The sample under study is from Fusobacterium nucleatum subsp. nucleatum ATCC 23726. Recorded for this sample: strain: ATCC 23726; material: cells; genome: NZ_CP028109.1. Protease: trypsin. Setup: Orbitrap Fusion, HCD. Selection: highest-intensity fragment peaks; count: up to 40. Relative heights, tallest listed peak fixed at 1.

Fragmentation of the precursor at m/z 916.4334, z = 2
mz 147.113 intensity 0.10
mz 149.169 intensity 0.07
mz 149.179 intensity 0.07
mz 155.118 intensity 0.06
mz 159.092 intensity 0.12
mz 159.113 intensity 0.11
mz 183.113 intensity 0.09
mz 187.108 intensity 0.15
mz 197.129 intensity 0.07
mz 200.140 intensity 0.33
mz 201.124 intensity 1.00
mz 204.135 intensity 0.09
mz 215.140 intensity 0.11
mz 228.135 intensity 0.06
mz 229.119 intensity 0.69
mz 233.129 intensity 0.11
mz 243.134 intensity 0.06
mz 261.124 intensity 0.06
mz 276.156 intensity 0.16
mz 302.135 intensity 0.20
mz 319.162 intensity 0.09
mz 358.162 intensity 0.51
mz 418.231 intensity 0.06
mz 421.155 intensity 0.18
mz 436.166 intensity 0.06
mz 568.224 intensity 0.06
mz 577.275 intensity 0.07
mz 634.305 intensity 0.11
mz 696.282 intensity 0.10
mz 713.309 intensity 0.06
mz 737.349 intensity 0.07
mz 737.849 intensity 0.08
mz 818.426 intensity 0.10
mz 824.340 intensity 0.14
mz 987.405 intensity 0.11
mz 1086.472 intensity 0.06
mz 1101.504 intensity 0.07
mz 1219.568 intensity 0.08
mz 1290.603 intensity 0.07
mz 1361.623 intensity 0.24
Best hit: DIEIPYC[Carbamidomethyl]FQQYVKE
Estimated probability: 0.90
Elemental formula: C84H122N18O26S | Calculated monoisotopic mass: 1830.8498 Da | Precursor error: +1.3 ppm | Matched intensity: 59% | Bond coverage: 5 of 13 | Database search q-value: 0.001 | From protein: Uncharacterized protein (HMPREF0397_0703, D5RBW8) | Position in protein: 295-308 | Protein's organism: Fusobacterium nucleatum
Interpreted peaks:
201.124	a2
229.119	b2
358.162	b3
1361.623	y10
421.155	int(PYC[Carbamidomethyl])
276.156	y2
824.340	int(PYC[Carbamidomethyl]FQQ)
233.129	int(PY-CO)
215.140	int(IE-CO)
696.282	int(PYC[Carbamidomethyl]FQ)
1101.504	y8
568.224	int(PYC[Carbamidomethyl]F)
243.134	int(IE)
261.124	int(PY)
436.166	int(C[Carbamidomethyl]FQ)